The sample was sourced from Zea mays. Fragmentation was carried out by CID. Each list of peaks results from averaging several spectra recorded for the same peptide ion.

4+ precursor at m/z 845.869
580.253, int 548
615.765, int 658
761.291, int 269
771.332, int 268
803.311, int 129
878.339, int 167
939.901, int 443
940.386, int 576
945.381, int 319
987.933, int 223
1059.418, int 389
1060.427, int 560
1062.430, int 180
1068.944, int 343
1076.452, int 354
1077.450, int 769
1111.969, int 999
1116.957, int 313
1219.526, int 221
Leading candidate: C(cam)IANPSC(cam)AANVAC(cam)LNTC(cam)NNRPDETEC(cam)QIK
ID confidence: 0.60
Peak labels:
580.253, int 548 <?>
615.765, int 658 <?>
761.291, int 269 <?>
771.332, int 268 <?>
803.311, int 129 <b7+>
878.339, int 167 <?>
939.901, int 443 <y15++>
940.386, int 576 <?>
945.381, int 319 <b9+>
987.933, int 223 <y16-NH3++>
1059.418, int 389 <b10+>
1060.427, int 560 <?>
1062.430, int 180 <?>
1068.944, int 343 <?>
1076.452, int 354 <y17++>
1077.450, int 769 <?>
1111.969, int 999 <y18++>
1116.957, int 313 <?>
1219.526, int 221 <?>